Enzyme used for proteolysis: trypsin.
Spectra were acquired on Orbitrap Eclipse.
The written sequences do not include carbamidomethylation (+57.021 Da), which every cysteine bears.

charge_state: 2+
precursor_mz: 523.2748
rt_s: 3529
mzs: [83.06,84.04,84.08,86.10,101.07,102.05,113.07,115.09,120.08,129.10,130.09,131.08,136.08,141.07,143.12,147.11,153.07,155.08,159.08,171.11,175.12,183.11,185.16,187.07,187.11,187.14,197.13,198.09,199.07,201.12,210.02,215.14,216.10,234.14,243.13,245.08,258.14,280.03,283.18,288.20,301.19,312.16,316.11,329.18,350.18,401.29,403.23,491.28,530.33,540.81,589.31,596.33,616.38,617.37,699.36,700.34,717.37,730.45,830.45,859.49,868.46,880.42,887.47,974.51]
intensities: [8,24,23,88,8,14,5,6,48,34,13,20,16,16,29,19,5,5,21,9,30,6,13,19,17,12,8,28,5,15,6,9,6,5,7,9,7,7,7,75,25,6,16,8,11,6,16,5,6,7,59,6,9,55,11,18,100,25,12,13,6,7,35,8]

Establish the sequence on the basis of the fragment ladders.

The neutral mass of the precursor (m/z 523.2748, 2+) is 1044.535 Da.

The y series goes from the C-terminus, and its starting value is water plus a proton (19.018):
y1 175.12: +156.10 = R
y2 288.20: +113.08 = L/I
y3 403.23: +115.03 = D
y4 589.31: +186.08 = W
y5 717.37: +128.06 = Q
y6 830.45: +113.08 = L/I
y7 887.47: +57.02 = G
y8 974.51: +87.04 = S
Between the last y ion and the whole peptide (MH+): 71.03 = A

b-ion ladder, read starting at the N-terminus, from a single proton (1.007):
b2 159.08: +158.07 = possibly A + S, or G + T
b3 216.10: +57.02 = G
b4 329.18: +113.08 = L/I

The peptide ASGIQWDLR is the match, with a theoretical mass of 1044.535 Da. Telling L from I takes more than these masses.

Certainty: 0.99
Assignments: 84.04 imm Q-NH3 | 86.10 imm L/I | 101.07 imm Q | 131.08 a2 | 141.07 b2-H2O | 143.12 GI-CO internal | 159.08 b2 | 171.11 GI internal | 175.12 y1 | 198.09 b3-H2O | 216.10 b3 | 258.14 SGI internal | 288.20 y2 | 301.19 a4 | 329.18 b4 | 350.18 y5-H2O++ | 403.23 y3 | 589.31 y4 | 699.36 y5-H2O | 700.34 y5-NH3 | 717.37 y5 | 830.45 y6 | 887.47 y7 | 974.51 y8